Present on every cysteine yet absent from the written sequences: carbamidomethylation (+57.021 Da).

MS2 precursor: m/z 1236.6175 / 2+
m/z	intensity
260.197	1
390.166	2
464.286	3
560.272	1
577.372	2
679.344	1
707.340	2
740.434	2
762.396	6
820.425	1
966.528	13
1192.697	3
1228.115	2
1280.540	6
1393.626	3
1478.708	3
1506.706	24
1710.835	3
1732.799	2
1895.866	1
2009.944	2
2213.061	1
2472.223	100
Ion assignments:
y2+ +IK 260.197
y4+ +GF 464.286
y5+ +L 577.372
y6+ +Y 740.434
y8+ +PE 966.528
y10+ +LI 1192.697
y14+ 1710.835
b6+ 762.396
b10+ 1280.540
b11+ +L 1393.626
b12+ +I 1506.706
b14+ +PE 1732.799
b15+ +Y 1895.866
a12+ 1478.708
parent-NH3++ 1228.115
parent+ 2472.223
internal PEY 390.166
internal PEYLG 560.272
internal PEYLGF 707.340
Candidate sequences:
1) RVFIMDNCEDLIPEYLGFIK	0.90
Intensity explained: 97%
Backbone bonds with an ion: 8 of 19
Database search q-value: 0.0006
Species: Nematostella vectensis
Precursor neutral mass: 2471.220 Da

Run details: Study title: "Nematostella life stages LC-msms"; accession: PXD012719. Material from Nematostella vectensis was analysed. The peptides come from proteins digested with trypsin. What were the spectra measured on? Q Exactive. Where isotope peaks gave a fragment's charge, it was converted to its singly charged m/z.